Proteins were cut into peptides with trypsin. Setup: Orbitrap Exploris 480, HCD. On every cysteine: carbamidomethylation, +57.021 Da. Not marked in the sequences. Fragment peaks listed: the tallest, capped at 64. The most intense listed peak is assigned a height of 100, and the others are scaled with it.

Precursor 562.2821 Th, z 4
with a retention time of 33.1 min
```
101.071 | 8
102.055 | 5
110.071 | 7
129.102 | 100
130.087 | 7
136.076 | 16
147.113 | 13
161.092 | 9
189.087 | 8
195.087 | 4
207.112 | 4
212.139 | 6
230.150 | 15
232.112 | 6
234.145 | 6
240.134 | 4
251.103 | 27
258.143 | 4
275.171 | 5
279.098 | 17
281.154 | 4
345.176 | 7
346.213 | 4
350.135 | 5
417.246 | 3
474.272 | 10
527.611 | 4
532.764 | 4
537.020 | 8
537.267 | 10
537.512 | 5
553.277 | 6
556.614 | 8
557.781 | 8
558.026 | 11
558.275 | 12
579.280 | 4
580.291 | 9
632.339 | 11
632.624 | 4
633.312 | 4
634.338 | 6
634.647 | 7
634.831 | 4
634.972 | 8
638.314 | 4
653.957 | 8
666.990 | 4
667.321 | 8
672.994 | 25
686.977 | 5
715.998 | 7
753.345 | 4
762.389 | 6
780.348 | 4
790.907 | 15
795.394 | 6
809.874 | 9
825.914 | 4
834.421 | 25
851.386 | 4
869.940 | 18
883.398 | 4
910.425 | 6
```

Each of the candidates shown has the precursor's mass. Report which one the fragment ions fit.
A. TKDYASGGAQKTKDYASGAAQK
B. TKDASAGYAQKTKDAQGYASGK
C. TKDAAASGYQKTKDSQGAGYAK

It's A: TKDYASGGAQKTKDYASGAAQK.

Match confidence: confident
Peak annotations:
129.102 y1-H2O
251.103 internal-DY-CO
834.421 y17^2
672.994 y20^3
869.940 y18^2
279.098 internal-DY
136.076 Imm-Y
230.150 b2
790.907 y16^2
147.113 y1
558.275 precursor-NH3^4 13C
558.026 precursor-NH3^4
632.339 y7
537.267 y21^4 13C
474.272 y5
580.291 y18^3
557.781 precursor-H2O^4
556.614 y17^3
537.020 y21^4
101.071 Imm-Q
345.176 b3
130.087 y1-NH3
634.647 y19^3
762.389 y15^2
634.338 y12^2
795.394 y8
910.425 y9
212.139 b2-H2O
537.512 y21^4 13C2
350.135 internal-DYA
275.171 y2
527.611 y16^3
780.348 b8
346.213 y3
851.386 b9
258.143 y2-NH3
825.914 y17-NH3^2
281.154 y6^2
579.280 b5
417.246 y4